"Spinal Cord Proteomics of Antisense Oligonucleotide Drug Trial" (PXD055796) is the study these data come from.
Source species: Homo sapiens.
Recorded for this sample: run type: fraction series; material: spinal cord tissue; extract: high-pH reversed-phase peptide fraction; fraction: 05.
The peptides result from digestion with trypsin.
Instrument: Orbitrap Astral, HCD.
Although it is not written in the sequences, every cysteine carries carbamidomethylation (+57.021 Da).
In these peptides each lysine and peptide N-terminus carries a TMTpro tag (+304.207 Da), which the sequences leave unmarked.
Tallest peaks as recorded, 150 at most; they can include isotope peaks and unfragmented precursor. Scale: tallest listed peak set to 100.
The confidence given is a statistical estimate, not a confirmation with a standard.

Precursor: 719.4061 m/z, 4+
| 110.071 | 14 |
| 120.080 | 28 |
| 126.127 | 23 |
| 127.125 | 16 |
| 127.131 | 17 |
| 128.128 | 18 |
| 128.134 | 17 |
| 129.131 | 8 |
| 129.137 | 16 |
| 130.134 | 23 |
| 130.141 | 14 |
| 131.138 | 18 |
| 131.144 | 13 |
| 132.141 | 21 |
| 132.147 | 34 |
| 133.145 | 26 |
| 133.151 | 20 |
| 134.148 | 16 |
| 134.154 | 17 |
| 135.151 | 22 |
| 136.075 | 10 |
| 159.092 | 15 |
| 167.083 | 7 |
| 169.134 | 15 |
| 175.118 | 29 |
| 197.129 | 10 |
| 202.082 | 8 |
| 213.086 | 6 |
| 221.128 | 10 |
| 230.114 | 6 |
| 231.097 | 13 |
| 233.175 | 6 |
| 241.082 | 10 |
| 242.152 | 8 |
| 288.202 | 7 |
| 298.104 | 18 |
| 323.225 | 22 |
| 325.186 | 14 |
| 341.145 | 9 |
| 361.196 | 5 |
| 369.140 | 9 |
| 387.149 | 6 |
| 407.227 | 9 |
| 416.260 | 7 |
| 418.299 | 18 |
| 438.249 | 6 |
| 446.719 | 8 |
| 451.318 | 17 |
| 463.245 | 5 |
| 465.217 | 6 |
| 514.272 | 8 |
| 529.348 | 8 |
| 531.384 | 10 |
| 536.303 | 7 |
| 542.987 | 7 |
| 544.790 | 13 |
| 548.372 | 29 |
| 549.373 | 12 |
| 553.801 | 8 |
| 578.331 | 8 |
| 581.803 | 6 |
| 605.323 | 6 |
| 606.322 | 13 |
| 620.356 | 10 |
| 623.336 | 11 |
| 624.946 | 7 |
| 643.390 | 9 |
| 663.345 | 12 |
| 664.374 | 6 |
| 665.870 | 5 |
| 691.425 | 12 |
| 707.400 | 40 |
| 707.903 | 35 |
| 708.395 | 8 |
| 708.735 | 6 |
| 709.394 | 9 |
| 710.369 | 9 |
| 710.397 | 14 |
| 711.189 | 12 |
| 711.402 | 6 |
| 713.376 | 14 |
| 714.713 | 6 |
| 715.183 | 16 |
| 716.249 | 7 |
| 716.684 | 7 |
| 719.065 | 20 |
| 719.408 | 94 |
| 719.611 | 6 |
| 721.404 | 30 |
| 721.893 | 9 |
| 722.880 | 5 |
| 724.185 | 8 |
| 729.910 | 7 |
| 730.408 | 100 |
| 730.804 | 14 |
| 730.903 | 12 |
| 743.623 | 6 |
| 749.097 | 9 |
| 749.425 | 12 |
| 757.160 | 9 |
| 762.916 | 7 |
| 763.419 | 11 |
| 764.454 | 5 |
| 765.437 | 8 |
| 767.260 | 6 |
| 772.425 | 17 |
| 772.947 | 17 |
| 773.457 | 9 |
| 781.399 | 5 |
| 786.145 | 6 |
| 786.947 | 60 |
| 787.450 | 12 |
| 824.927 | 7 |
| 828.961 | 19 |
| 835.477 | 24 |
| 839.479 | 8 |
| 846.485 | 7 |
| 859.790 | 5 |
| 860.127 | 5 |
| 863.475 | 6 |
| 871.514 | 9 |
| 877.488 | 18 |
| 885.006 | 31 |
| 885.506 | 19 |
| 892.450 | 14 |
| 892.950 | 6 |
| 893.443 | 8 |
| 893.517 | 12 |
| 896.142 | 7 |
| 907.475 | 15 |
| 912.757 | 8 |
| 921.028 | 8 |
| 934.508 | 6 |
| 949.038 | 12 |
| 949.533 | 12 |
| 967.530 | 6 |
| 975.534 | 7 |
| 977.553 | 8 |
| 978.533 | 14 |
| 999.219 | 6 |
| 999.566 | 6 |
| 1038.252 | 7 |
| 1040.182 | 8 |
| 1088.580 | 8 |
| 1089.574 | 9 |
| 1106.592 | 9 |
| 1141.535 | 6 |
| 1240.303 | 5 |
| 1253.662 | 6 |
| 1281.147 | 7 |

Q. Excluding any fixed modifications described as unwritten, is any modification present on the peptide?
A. None.

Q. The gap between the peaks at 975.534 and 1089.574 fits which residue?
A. Delta = 114.040; match: asparagine (N) (residue mass 114.043).

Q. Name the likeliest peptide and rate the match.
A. LLEGEENRITIPVQTFSNLQIR
Confidence: 0.99
Could also be: nothing close

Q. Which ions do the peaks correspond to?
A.
y6	730.408
p(4+)	719.408
b11(2+)	786.947
tag reporter	132.147
b13(2+)	885.006
b10-18(2+)	721.404
y1	175.118
imm. F	120.080
tag reporter	133.145
b12(2+)	835.477
tag reporter	130.134
tag reporter	126.127
tag reporter	135.151
tag reporter	132.141
tag reporter	133.151
b13(2+) 13C	885.506
y7	877.488
b1	418.299
tag reporter	128.128
tag reporter	131.138
tag reporter	128.134
tag reporter	134.154
tag reporter	127.131
tag reporter	129.137
tag reporter	134.148
tag reporter	127.125
internal-PVQ	325.186
tag reporter	130.141
y8	978.533
tag reporter	131.144
y9-18(2+)	544.790
y15(2+)	893.517
b11(2+) 13C	787.450
b14(2+)	949.038
b14(2+) 13C	949.533
b8(2+)	623.336
b2	531.384
y9	1106.592
y5	643.390
b10-17(2+)	721.893
b7	1089.574
y9(2+)	553.801
tag reporter	129.131
y4	529.348
y12(2+)	708.395
y9-18	1088.580
b6	975.534
y2	288.202
b5	846.485
y3	416.260
b15(2+)	999.566

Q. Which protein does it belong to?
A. Glial fibrillary acidic protein (GFAP, P14136), residues 369 to 390.

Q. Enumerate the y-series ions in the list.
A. y1, y2, y3, y4, y5, y6, y7, y8, y9, y12 and y15.

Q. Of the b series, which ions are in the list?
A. b1, b2, b5, b6, b7, b8, b11, b12, b13, b14 and b15.

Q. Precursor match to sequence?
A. The computed m/z is 719.4057; the error is therefore +0.6 ppm.